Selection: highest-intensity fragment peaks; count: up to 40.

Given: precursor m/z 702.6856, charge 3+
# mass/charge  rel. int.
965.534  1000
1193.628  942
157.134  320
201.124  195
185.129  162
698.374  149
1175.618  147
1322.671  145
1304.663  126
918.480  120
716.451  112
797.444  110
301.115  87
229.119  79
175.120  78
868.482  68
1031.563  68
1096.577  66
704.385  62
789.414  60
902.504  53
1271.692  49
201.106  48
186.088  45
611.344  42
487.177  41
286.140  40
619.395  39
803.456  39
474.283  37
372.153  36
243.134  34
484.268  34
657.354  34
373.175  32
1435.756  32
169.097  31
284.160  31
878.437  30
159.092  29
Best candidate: AIADNADLEPMPAVSHWLR (99%)
Chemical formula: C93H144N26O28S
Monoisotopic mass: 2105.0364 Da
Mass error: -0.7 ppm
Explained intensity: 82%
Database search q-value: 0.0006
Measured neutral mass: 2105.035 Da
Order not shown by the fragments: A1-I2, A3-D7, W17-L18
Ion assignments:
  157.134 a2
  159.092 Imm-W
  169.097 int. PA
  175.120 y1
  185.129 b2
  186.088 int. NA
  201.124 int. DL-CO
  229.119 int. DL
  243.134 int. LE
  301.115 int. ADN
  372.153 int. ADNA
  474.283 y3
  611.344 y4
  698.374 y5
  797.444 y6
  868.482 y7
  965.534 y8
  1096.577 y9
  1175.618 y10-H2O
  1193.628 y10
  1304.663 y11-H2O
  1322.671 y11
  1435.756 y12

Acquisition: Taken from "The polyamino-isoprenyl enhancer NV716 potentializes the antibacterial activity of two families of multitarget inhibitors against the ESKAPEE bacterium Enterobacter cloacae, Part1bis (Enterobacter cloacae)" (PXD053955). Taxonomy: Enterobacter cloacae. Sample details: strain: ATCC 23355; material: cell lysate; extract: streptavidin enrichment of click-labelled proteins. Enzyme used for proteolysis: trypsin. Run on Q Exactive Plus. Processing: isotope clusters collapsed and converted to charge 1; other peaks left as measured.